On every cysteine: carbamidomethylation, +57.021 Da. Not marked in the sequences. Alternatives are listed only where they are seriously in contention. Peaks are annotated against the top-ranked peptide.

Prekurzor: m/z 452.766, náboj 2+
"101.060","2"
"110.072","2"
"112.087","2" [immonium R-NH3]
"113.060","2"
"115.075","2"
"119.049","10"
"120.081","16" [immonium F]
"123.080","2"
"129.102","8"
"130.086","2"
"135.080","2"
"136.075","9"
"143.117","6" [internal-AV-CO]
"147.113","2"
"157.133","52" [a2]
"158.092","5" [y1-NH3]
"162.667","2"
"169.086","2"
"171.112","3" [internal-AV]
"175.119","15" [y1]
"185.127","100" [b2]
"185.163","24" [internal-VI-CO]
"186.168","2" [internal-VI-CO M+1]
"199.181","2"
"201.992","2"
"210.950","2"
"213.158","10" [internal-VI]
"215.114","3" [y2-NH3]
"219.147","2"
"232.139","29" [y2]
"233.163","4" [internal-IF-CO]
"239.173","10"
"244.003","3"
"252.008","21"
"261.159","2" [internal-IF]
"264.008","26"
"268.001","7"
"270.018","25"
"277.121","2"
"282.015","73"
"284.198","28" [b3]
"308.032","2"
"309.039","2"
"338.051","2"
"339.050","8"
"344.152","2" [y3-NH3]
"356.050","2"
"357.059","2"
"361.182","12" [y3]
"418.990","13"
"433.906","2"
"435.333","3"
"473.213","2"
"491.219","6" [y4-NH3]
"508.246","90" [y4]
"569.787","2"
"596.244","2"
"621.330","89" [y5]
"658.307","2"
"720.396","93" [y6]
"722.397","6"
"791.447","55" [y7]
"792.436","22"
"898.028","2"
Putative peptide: IAVIFEGR
Assignment confidence: 99%
Not ruled out: -
PTMs: none
Formula: C42H69N11O11
Calculated monoisotopic mass: 903.5178 Da
Cleavages seen: 7 of 7
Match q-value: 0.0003
Observed mass: 903.517 Da

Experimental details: Taxonomy: Bacillus subtilis. Cell pellets lysed in urea/CTAB buffer, proteins embedded in photopolymerised polyacrylamide plugs, reduced, alkylated, in-gel trypsin digestion; nanoLC C18 (nanoACQUITY) coupled to Q Exactive Plus, positive mode, top-10 data-dependent HCD. Sample conditions: strain: NCIB3610. The peptides result from digestion with trypsin.